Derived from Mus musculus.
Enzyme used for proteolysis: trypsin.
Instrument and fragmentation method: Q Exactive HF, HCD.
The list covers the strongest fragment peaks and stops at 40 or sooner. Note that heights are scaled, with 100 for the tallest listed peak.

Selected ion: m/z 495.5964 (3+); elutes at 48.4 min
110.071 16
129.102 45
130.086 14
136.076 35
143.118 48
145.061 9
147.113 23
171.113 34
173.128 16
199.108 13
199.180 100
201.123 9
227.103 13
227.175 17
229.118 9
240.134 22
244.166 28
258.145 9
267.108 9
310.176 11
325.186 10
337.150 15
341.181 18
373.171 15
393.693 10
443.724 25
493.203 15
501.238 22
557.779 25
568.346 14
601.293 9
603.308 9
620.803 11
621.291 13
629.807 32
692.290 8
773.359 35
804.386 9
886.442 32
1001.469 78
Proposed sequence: LLGSIDID[-18.0106]HTQYK [50%]; or LLGSIDIDHT[-18.0106]QYK [40%]
Fragment ions (first sequence):
110.071 16 imm H
129.102 45 y1-H2O
130.086 14 y1-NH3
136.076 35 imm Y
143.118 48 int LG-CO
145.061 9 int GS
147.113 23 y1
171.113 34 int LG
173.128 16 int SI-CO
199.108 13 ?
199.180 100 a2
201.123 9 int SI
227.103 13 ?
227.175 17 b2
229.118 9 int ID
240.134 22 int LGS-H2O
244.166 28 ?
258.145 9 int LGS
267.108 9 ?
310.176 11 y2
325.186 10 ?
337.150 15 ?
341.181 18 ?
373.171 15 int GSID
393.693 10 ?
443.724 25 y7++
493.203 15 ?
501.238 22 y8++
557.779 25 y9++
568.346 14 ?
601.293 9 y10++
603.308 9 ?
620.803 11 y11-H2O++
621.291 13 y11-NH3++
629.807 32 y11++
692.290 8 ?
773.359 35 y6
804.386 9 ?
886.442 32 y7
1001.469 78 y8